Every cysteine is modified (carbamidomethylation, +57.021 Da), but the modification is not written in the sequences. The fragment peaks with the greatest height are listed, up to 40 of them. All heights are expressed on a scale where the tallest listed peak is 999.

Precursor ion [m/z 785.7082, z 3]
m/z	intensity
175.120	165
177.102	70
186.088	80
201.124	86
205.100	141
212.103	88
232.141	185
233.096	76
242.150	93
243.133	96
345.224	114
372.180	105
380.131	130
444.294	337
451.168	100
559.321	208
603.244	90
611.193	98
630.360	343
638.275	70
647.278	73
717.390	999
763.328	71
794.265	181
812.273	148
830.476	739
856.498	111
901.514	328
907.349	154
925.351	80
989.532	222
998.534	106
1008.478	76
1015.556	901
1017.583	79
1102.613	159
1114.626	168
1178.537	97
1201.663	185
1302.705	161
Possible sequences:
1. TMM(ox)ACGGSIQTSVNALSADVLGR (fairly high, 95%)
Modifications: oxidation on M3
Calculated mass: 2354.1029 Da
Precursor error: -0.0 ppm
Intensity explained: 82%
Bonds covered: 19 of 22
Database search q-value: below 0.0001
From protein: T-complex protein 1 subunit eta (CCT7, Q99832)
Protein's organism: Homo sapiens
Neutral mass: 2354.103 Da
Residues the ladder does not order: T1-M2, G6-S8
Peak identities:
175.120	165	y(1)
177.102	70	none
186.088	80	internal NA
201.124	86	internal SI
205.100	141	a(2)
212.103	88	none
232.141	185	y(2)
233.096	76	b(2)
242.150	93	internal IQ
243.133	96	none
345.224	114	y(3)
372.180	105	none
380.131	130	b(3)
444.294	337	y(4)
451.168	100	b(4)
559.321	208	y(5)
603.244	90	none
611.193	98	b(5)
630.360	343	y(6)
638.275	70	none
647.278	73	none
717.390	999	y(7)
763.328	71	none
794.265	181	b(8)-18
812.273	148	b(8)
830.476	739	y(8)
856.498	111	none
901.514	328	y(9)
907.349	154	b(9)-18
925.351	80	b(9)
989.532	222	none
998.534	106	y(10)-17
1008.478	76	none
1015.556	901	y(10)
1017.583	79	none
1102.613	159	none
1114.626	168	y(11)
1178.537	97	none
1201.663	185	y(12)
1302.705	161	y(13)

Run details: Source species: Homo sapiens. Conditions of this sample: time: 7 h; method: label-free. Proteins were cut into peptides with trypsin. Frag. method: HCD.